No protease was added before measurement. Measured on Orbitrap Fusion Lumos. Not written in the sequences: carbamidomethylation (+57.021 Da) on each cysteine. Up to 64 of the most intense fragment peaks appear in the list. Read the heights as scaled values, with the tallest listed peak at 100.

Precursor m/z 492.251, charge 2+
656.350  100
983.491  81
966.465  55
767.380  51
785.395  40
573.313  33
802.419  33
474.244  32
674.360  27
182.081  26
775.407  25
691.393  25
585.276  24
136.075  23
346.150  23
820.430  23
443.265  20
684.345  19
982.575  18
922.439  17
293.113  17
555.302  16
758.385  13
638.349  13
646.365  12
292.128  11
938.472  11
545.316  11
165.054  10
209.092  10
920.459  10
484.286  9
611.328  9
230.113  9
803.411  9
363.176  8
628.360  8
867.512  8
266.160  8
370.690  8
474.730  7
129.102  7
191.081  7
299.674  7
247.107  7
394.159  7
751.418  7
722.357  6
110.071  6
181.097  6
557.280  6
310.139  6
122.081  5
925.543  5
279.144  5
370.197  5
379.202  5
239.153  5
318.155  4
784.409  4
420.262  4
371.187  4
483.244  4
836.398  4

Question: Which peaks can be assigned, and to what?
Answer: [(656.350, "b6-18"), (983.491, "precursor"), (785.395, "b7-17"), (573.313, "b5"), (802.419, "b7"), (474.244, "b4"), (674.360, "b6"), (182.081, "y1"), (775.407, "y6"), (136.075, "immonium Y"), (346.150, "b3"), (293.113, "y2-17"), (555.302, "b5-18"), (758.385, "y6-17"), (638.349, "y5"), (646.365, "a6"), (292.128, "y2-18"), (545.316, "a5"), (209.092, "b2"), (230.113, "TQ internal"), (266.160, "HK internal"), (191.081, "b2-18"), (394.159, "y3-17"), (110.071, "immonium H"), (181.097, "a2"), (310.139, "y2"), (379.202, "y6-18(2+)"), (318.155, "a3"), (784.409, "b7-18"), (483.244, "precursor-18(2+)")]

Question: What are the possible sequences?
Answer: (-17.03)-QPHKVTQY (99%)

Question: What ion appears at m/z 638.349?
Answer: The identity of the m/z 638.349 peak is y5: the last 5 residues (KVTQY), charge 1+.

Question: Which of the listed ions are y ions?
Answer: y1, y2, y5 and y6.

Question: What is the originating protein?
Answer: Large ribosomal subunit protein eL42 (RPL36A, P83881, Homo sapiens), residues 19 to 26; number of other genes with the same peptide: 1.